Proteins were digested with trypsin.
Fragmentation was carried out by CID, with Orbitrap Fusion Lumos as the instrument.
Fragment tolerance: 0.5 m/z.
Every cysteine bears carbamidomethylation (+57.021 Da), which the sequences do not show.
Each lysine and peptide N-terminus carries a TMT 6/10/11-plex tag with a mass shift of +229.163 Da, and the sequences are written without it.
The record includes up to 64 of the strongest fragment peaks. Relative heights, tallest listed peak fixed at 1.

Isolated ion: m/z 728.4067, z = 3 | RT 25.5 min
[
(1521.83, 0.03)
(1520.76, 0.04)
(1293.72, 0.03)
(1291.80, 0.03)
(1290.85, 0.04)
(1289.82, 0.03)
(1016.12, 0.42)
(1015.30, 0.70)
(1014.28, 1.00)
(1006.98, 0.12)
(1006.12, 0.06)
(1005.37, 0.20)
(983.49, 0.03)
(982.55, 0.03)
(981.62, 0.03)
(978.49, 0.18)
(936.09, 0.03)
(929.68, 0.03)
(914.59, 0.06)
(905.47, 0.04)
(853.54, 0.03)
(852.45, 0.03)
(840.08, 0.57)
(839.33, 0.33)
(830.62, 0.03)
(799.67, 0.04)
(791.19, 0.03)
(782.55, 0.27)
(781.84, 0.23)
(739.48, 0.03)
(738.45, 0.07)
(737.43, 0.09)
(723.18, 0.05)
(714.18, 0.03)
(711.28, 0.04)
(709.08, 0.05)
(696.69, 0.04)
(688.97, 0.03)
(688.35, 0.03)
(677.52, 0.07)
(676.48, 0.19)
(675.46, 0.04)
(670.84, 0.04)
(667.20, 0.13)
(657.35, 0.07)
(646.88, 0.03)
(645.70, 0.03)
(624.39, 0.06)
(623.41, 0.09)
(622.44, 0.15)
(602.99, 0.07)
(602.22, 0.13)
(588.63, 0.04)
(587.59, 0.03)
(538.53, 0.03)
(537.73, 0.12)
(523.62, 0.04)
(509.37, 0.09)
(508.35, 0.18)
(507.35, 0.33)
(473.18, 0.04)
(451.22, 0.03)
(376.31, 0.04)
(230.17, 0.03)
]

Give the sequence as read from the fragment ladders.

Precursor record: m/z 728.4067 | charge 3+ | neutral mass 2182.198 Da.

In the y series, reading runs from the C-terminus and begins at water plus a proton (19.018):
y1 376.31: +357.29 = K(+229.16)
y2 507.35: +131.04 = M
y3 622.44: +115.09 = D
y4 737.43: +114.99 = D
y5 852.45: +115.02 = D
y6 981.62: +129.17 = E
Subtracting the last y ion from MH+: 1201.59 = unidentified residues

Sequence with mass gaps: [1201.59]EDDDMK.

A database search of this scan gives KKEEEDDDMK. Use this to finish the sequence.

Gap 1201.59 -> (tmt)-K(tmt)K(tmt)EE (1201.764)
Whole peptide: calculated 2182.196 Da, measured 2182.198.

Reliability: confident, 99%
Assigned peaks: 376.31 y_1; 507.35 y_2; 537.73 b_3²⁺; 587.59 b_1; 602.22 b_4²⁺; 622.44 y_3; 737.43 y_4; 781.84 b_7²⁺; 839.33 b_8²⁺; 852.45 y_5; 981.62 y_6